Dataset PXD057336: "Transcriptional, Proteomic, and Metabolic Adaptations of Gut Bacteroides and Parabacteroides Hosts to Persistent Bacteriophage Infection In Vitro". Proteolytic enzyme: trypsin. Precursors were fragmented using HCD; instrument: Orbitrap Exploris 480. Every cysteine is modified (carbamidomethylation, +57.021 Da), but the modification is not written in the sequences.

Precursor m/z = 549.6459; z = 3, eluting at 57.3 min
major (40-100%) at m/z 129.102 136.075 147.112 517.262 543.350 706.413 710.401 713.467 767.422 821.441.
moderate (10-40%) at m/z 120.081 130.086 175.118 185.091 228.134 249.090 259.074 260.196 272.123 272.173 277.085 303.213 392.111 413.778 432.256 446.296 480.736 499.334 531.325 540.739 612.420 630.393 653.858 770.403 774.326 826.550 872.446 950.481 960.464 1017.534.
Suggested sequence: LNIIRDYEVVEKR
Posterior probability: 0.99
PTMs: none
Molecular formula: C73H123N21O22
Calculated monoisotopic mass: 1645.9152 Da
Intensity explained: 24%
Bond coverage: 8 of 12
Protein match: Aspartate carbamoyltransferase regulatory chain (pyrI, A0A139LID5)
Organism: Bacteroides intestinalis
Observed mass: 1645.916 Da
Peak identities: immonium Y = 136.075, y(1) = 175.118, b(2) = 228.134, y(2) = 303.213, y(3) = 432.256, y(4) = 531.325, y(5) = 630.393, y(10) 2+ = 653.858, y(11) 2+ = 710.401, y(12) 2+ = 767.422, b(8) = 1017.534
Likely also present: M[+15.9949]EDYPSVLK [z=2] - y(1) = 147.112, y(2) = 260.196, b(2) = 277.085, b(3) = 392.111, y(4) = 446.296, y(5) = 543.350, y(6) = 706.413, y(7) = 821.441, y(8) = 950.481